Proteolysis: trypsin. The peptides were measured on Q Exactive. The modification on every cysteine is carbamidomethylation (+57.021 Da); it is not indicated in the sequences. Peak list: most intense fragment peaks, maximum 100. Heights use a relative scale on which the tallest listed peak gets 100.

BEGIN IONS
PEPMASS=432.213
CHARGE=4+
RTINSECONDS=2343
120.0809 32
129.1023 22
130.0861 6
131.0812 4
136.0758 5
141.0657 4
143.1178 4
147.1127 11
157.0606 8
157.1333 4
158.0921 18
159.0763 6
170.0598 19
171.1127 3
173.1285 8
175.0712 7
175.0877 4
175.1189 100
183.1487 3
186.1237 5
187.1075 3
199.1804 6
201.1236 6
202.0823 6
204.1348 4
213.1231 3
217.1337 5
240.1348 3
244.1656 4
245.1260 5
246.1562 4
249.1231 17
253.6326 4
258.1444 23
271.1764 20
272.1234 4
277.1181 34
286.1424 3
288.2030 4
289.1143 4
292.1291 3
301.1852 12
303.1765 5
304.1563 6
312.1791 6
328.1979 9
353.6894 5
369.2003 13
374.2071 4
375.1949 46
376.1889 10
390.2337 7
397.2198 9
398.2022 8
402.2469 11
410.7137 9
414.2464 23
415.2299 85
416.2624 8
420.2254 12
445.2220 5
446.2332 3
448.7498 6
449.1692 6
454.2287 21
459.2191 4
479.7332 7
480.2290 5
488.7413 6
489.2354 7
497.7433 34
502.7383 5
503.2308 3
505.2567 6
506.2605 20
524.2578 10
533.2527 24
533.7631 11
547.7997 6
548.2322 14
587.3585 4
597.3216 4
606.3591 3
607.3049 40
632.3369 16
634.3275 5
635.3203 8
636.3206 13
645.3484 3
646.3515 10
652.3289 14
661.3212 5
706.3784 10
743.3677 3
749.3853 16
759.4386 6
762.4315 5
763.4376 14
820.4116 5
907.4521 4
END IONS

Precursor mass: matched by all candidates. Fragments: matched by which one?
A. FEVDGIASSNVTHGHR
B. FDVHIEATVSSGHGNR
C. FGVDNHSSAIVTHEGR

Best fit: A
Match counts for b and y ions: 19 for A, 1 for B and 1 for C.

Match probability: 0.99
Ion assignments:
175.12: y1
607.30: y5
497.74: y9^2
277.12: b2
120.08: imm(F)
533.25: y10^2
454.23: y8^2
506.26: y4
158.09: y1-NH3
249.12: a2
548.23: b5
369.20: y3
524.26: y10-H2O^2
376.19: b3
706.38: y6
410.71: y7^2
173.13: internal VT-CO
157.06: internal SS-H2O
489.24: y4-NH3
175.07: internal SS
202.08: internal SN
488.74: y9-H2O^2
304.16: y5^2
201.12: internal VT
159.08: internal AS
312.18: y2
353.69: y6^2
820.41: y7
661.32: b6
445.22: y8-H2O^2
907.45: y8
253.63: y4^2
143.12: internal GI-CO
141.07: internal AS-H2O
272.12: internal VDG
131.08: internal AS-CO
289.11: internal SSN
171.11: internal GI